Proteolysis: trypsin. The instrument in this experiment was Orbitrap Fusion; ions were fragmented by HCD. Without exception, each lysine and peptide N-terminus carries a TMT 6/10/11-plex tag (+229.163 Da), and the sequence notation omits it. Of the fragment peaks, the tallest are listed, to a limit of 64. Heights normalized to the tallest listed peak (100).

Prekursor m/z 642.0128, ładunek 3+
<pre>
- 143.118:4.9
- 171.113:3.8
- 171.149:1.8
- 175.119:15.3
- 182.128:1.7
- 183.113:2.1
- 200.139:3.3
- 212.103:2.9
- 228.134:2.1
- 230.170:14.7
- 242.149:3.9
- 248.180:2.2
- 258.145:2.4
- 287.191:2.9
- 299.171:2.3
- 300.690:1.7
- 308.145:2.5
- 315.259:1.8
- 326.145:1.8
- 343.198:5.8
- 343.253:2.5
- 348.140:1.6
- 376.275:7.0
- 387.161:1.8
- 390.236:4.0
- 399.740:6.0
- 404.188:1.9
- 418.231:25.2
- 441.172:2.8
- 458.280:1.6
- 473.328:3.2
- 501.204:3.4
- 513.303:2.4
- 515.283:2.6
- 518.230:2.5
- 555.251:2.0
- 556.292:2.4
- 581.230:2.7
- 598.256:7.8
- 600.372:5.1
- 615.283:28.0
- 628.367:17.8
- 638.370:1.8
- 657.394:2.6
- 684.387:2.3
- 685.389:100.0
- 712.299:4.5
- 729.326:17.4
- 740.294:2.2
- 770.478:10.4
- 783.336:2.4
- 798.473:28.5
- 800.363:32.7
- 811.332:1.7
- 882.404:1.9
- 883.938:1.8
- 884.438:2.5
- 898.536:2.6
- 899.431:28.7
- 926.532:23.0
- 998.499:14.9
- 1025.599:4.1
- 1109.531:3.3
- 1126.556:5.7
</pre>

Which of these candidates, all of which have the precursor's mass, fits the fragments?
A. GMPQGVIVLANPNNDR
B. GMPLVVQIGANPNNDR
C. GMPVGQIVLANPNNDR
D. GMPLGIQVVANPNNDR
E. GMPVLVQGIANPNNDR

Answer: D (GMPLGIQVVANPNNDR). The counts of b and y ions that match are 10 for A, 11 for B, 10 for C, 18 for D and 10 for E.

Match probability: 99%
Labelled peaks: 685.39 [b(5)]; 800.36 [y(7)]; 899.43 [y(8)]; 798.47 [b(6)]; 615.28 [y(5)]; 418.23 [b(2)]; 926.53 [b(7)]; 628.37 [b(4)]; 729.33 [y(6)]; 175.12 [y(1)]; 998.50 [y(9)]; 230.17 [intact tag]; 770.48 [a(6)]; 598.26 [y(5)-NH3]; 1126.56 [y(10)]; 600.37 [a(4)]; 143.12 [LG-CO internal]; 712.30 [y(6)-NH3]; 1025.60 [b(8)]; 390.24 [a(2)]; 242.15 [IQ internal]; 171.11 [LG internal]; 501.20 [y(4)-NH3]; 200.14 [QV-CO internal]; 1109.53 [y(10)-NH3]; 212.10 [NP internal]; 287.19 [b(1)]; 441.17 [PNND internal]; 657.39 [a(5)]; 898.54 [a(7)]; 515.28 [b(3)]; 308.15 [y(5)++]; 518.23 [y(4)]; 783.34 [y(7)-NH3]; 299.17 [GIQ internal]; 228.13 [QV internal]; 882.40 [y(8)-NH3]; 404.19 [y(3)]; 387.16 [y(3)-NH3]; 326.15 [NPN internal]